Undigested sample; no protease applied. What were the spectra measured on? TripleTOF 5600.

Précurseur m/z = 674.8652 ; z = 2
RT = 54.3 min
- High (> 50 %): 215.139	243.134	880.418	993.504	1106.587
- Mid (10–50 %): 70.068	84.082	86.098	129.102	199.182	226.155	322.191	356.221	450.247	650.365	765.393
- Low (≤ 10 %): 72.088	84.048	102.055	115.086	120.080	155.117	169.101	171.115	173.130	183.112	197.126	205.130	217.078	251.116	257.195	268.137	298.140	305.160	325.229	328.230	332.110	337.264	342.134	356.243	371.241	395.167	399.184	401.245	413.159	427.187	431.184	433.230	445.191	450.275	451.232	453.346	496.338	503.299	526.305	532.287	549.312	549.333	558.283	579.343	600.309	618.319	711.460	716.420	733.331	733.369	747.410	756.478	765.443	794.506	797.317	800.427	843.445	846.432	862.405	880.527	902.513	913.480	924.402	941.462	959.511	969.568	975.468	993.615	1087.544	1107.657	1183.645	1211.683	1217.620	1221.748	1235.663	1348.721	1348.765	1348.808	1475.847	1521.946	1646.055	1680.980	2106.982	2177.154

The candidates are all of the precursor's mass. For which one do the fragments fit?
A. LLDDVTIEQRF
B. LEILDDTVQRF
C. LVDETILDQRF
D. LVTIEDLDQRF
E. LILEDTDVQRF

B, peptide LEILDDTVQRF.

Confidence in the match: 99%
Annotation:
m/z 86.098: Imm-L/I
m/z 102.055: Imm-E
m/z 120.080: Imm-F
m/z 215.139: a2
m/z 243.134: b2
m/z 305.160: y2-NH3
m/z 322.191: y2
m/z 332.110: internal DDT
m/z 356.221: b3
m/z 445.191: internal LDDT
m/z 450.247: y3
m/z 532.287: y4-NH3
m/z 549.312: y4
m/z 618.319: y10++
m/z 650.365: y5
m/z 765.393: y6
m/z 862.405: y7-H2O
m/z 880.418: y7
m/z 993.504: y8
m/z 1106.587: y9
m/z 1183.645: b10
m/z 1217.620: y10-H2O
m/z 1348.721: p